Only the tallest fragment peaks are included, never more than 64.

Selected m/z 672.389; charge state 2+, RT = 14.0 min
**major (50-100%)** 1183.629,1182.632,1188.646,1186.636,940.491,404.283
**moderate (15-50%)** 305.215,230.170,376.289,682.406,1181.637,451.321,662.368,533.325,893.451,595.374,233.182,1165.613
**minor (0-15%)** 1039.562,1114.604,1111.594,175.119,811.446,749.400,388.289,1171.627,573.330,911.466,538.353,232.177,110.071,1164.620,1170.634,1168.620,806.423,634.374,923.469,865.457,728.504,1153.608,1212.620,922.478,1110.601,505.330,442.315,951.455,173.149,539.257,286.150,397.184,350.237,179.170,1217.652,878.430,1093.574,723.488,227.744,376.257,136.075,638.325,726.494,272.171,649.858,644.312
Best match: (+304.21)-VEESGSK(+304.21) (confident, 99%)
Chemical formula: C45[13C]14H100N10[15N]4O20 | Explained intensity: 36% | Cleavages seen: 6 of 6 | From protein: Pre-B-cell leukemia transcription factor-interacting protein 1 (PBXIP1, Q96AQ6) | Location: 524-530 | Species: Homo sapiens
Peak labels: 940.49: y6; 404.28: b1; 305.22: intact tag; 376.29: a1; 682.41: y4; 451.32: y1; 662.37: b3; 533.33: b2; 893.45: b6; 595.37: y3; 811.45: y5; 749.40: b4; 538.35: y2; 806.42: b5; 634.37: a3; 923.47: y6-NH3; 865.46: a6; 922.48: y6-H2O; 505.33: a2

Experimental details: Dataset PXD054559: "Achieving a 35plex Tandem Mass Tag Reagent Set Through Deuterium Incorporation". The sample was obtained from Homo sapiens. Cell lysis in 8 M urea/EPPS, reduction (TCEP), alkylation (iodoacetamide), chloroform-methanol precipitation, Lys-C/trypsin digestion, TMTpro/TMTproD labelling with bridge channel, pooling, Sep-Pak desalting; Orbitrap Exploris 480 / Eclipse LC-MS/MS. Sample conditions: material: cells. The peptides come from proteins digested with trypsin. Which fragmentation method? HCD.